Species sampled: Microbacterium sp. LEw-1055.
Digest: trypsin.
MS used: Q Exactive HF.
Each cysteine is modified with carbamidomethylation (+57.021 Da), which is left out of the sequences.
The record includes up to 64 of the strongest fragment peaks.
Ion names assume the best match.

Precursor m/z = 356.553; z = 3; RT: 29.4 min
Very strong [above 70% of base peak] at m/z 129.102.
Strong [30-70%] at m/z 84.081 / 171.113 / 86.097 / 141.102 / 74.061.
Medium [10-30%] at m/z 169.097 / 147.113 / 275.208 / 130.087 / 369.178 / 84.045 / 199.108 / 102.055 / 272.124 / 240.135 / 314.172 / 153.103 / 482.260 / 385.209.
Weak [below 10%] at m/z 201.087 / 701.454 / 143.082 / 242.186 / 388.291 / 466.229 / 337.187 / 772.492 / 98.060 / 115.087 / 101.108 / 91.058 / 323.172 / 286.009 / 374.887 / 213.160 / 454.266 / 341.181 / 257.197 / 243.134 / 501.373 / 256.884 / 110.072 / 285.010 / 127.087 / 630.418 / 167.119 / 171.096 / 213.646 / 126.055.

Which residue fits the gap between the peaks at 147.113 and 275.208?
That is a gap of 128.095, so it matches lysine (K) (residue mass 128.095).

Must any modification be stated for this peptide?
No, there is none to report.

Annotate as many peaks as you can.
147.11 y1+, 74.06 y1++, 275.21 y2+, 388.29 y3+, 501.37 y4+, 630.42 y5+, 701.45 y6+, 772.49 y7+, 199.11 b2+, 129.10 y1-H2O+, 130.09 y1-NH3+, 257.20 y2-H2O+, 171.11 a2+, 240.14 internal PAA, 272.12 internal AAE, 314.17 internal AEL, 337.19 internal PPAA, 369.18 internal PAAE, 385.21 internal AAEL, 466.23 internal PPAAE, 482.26 internal PAAEL, 84.05 imm E-H2O, 84.08 imm K-NH3, 86.10 imm L/I, 101.11 imm K, 102.06 imm E

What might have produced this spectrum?
TPPAAELIKK
Assignment confidence: 0.99

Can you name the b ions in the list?
b2.

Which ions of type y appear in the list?
y1, y2, y3, y4, y5, y6 and y7.

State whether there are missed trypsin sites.
1, located after K9.

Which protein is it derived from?
Large ribosomal subunit protein uL11 (rplK, A0A147F368, Microbacterium testaceum), residues 74 to 83; it is shared, with other genes numbering 1.